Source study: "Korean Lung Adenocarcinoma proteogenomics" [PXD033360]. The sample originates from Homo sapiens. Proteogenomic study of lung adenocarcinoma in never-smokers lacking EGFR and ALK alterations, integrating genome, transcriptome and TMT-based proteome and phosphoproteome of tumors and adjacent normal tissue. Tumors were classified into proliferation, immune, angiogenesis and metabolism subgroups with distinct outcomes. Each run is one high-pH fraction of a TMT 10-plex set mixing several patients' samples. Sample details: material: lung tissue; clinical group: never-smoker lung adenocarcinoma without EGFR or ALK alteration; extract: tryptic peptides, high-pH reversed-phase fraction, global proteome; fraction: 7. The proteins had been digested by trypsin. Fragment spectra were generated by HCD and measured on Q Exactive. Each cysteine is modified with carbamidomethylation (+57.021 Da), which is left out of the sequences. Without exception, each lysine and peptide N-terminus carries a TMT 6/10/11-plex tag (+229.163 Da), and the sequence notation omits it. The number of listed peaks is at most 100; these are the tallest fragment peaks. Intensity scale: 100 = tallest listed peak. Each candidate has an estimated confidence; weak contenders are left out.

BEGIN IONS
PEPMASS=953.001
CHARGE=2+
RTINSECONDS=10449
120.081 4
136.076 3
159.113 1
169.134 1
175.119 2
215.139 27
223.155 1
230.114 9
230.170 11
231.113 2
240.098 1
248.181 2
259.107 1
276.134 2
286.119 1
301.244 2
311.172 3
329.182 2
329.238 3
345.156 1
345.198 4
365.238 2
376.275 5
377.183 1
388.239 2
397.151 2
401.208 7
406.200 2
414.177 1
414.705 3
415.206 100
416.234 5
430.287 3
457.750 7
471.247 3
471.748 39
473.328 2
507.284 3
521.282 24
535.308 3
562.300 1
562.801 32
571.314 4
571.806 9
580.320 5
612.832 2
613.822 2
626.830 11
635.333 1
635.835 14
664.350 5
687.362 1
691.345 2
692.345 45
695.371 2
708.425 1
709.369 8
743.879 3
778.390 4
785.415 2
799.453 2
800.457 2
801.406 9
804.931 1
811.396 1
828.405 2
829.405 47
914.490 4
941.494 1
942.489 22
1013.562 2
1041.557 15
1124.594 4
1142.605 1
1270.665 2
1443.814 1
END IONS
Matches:
1. DAFEHIVTQFSSVPV	99%
Modified residues: only the fixed ones
Formula: C85[13C]4H134N19[15N]O26
Monoisotopic mass: 1903.9883 Da
Share of listed intensity explained: 58%
Backbone bonds with an ion: 10 of 14
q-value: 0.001
Protein: Nicotinamide phosphoribosyltransferase (NAMPT, P43490)
Precursor neutral mass: 1903.987 Da
Interpreted peaks: 829.405: b5 | 692.345: b4 | 562.801: b8-H2O(2+) | 215.139: y2 | 521.282: b7(2+) | 942.489: b6 | 1041.557: b7 | 635.835: b9(2+) | 230.170: whole tag | 626.830: b9-H2O(2+) | 230.114: int TQ | 801.406: a5 | 571.806: b8(2+) | 709.369: b10(2+) | 416.234: b2 | 664.350: a4 | 914.490: a6 | 345.198: b1 | 120.081: Imm-F | 1124.594: b8-H2O | 743.879: b11-H2O(2+) | 311.172: int VTQ-H2O | 535.308: a3 | 329.182: int VTQ | 1270.665: b9 | 1013.562: a7 | 276.134: int QF | 388.239: a2 | 414.177: int FEH | 377.183: int TQF | 1142.605: b8 | 635.333: y6 | 811.396: b5-H2O